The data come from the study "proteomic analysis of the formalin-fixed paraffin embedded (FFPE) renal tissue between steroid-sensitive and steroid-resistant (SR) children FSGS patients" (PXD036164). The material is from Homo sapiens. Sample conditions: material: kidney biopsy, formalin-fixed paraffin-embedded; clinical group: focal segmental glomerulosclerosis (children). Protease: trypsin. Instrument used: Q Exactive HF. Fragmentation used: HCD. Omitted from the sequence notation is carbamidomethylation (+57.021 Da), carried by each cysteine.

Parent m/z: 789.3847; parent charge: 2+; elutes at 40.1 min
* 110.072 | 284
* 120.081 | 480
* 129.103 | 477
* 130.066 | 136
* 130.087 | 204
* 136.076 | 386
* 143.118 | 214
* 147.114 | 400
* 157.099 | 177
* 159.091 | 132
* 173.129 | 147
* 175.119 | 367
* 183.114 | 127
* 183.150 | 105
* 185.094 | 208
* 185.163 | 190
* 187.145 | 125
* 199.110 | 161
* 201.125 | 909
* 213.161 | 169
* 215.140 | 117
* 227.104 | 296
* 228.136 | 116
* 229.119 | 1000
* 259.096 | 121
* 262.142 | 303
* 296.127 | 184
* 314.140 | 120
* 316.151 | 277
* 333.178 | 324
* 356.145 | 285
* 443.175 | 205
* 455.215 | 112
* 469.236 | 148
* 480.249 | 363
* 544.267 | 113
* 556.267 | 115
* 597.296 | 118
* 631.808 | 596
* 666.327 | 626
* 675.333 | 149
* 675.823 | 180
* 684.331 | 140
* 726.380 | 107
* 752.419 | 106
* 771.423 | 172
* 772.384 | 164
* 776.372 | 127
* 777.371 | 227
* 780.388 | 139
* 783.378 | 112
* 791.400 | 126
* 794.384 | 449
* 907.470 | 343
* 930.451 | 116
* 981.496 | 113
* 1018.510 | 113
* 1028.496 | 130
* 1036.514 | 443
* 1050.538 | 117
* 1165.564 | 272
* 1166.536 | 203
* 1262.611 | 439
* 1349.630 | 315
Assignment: VESPEEIQWFADK (confidence 0.99)
Chemical formula: C72H104N16O24; Theoretical neutral mass: 1576.7409 Da; Precursor mass error: +8.8 ppm; Share of listed intensity explained: 61%; Cleavages seen: 11 of 12; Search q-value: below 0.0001; From protein: Citramalyl-CoA lyase, mitochondrial (CLYBL, Q8N0X4); Taxon: Homo sapiens; Measured neutral mass: 1576.755 Da
Peak labels:
229.119 → b2
201.125 → a2
666.327 → y5
631.808 → y10^2
120.081 → F immonium
129.103 → y1-H2O
794.384 → y6
1036.514 → y8
1262.611 → y10
147.114 → y1
480.249 → y4
907.470 → y7
333.178 → y3
262.142 → y2
227.104 → internal-PE
356.145 → internal-PEE
316.151 → b3
1165.564 → y9
185.094 → internal-SP
130.087 → y1-NH3
157.099 → internal-SP-CO
199.110 → internal-PE-CO
159.091 → W immonium
776.372 → y6-H2O
259.096 → internal-EE
1018.510 → y8-H2O